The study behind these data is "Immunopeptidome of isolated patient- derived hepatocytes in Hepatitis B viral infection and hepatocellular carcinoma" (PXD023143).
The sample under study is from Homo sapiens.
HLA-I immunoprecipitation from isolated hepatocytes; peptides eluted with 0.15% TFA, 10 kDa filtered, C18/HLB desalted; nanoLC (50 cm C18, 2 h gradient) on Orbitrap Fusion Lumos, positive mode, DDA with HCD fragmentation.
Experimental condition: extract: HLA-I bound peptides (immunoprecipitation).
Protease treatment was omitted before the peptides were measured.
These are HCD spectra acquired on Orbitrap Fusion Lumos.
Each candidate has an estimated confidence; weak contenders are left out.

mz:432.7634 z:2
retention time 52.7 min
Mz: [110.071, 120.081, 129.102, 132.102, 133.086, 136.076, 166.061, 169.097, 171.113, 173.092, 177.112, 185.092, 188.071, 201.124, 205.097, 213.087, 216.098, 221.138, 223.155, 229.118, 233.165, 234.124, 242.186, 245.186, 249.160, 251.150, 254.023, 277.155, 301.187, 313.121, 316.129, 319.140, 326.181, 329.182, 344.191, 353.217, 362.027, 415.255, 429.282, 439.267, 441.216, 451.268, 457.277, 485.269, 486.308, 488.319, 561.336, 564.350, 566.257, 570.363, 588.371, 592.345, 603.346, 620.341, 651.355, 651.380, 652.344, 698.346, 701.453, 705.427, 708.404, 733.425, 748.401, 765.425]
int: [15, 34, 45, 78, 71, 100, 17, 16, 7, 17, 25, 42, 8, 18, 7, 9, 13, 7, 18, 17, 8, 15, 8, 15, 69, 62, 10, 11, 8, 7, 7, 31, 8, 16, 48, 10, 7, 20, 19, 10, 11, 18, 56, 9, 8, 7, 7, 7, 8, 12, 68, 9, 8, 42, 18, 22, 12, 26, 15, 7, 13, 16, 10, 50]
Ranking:
1. YIKSGALL: about even
2. YITKNLL: less likely
Observed mass: 863.512 Da
Peak assignments for the first candidate:
132.102,y1
245.186,y2
588.371,y6
701.453,y7
277.155,b2
620.341,b6
733.425,b7
570.363,y6-H2O
249.160,a2
592.345,a6
705.427,a7
216.098,internal SGA
329.182,internal SGAL
344.191,internal KSGA
136.076,Imm-Y